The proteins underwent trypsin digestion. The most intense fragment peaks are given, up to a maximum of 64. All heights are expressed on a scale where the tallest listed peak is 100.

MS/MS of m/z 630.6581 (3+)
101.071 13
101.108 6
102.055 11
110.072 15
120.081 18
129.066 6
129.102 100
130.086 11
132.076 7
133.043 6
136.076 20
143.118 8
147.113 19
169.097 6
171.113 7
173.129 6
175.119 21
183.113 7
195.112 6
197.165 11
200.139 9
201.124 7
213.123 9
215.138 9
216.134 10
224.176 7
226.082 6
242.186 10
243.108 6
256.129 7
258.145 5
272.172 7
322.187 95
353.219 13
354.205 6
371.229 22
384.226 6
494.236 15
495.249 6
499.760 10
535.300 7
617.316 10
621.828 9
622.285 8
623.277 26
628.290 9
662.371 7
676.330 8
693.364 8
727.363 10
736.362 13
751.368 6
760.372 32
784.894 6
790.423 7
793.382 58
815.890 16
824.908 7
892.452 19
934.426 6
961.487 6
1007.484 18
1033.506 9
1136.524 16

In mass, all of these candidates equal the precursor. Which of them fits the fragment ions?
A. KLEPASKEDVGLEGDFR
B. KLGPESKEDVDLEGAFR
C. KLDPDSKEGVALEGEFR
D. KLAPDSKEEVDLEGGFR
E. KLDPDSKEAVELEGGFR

A
Ion types: b and y; matched: 15 for A, 5 for B, 5 for C, 8 for D and 5 for E.

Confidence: 0.99
Fragment ions: 322.187 is y2 | 793.382 is y7 | 760.372 is y14(2+) | 623.277 is y5 | 371.229 is b3 | 175.119 is y1 | 892.452 is y8 | 120.081 is immonium F | 1007.484 is y9 | 1136.524 is y10 | 815.890 is y15-H2O(2+) | 494.236 is y4 | 353.219 is b3-H2O | 736.362 is y6 | 102.055 is immonium E | 216.134 is int SK | 499.760 is b9(2+) | 242.186 is b2 | 628.290 is int PASKED | 143.118 is int GL-CO | 676.330 is y12(2+) | 171.113 is int GL | 224.176 is b2-H2O | 256.129 is int PAS | 169.097 is int PA | 751.368 is y14-H2O(2+) | 101.108 is a1 | 384.226 is int PASK | 784.894 is b15(2+) | 354.205 is b3-NH3 | 258.145 is int KE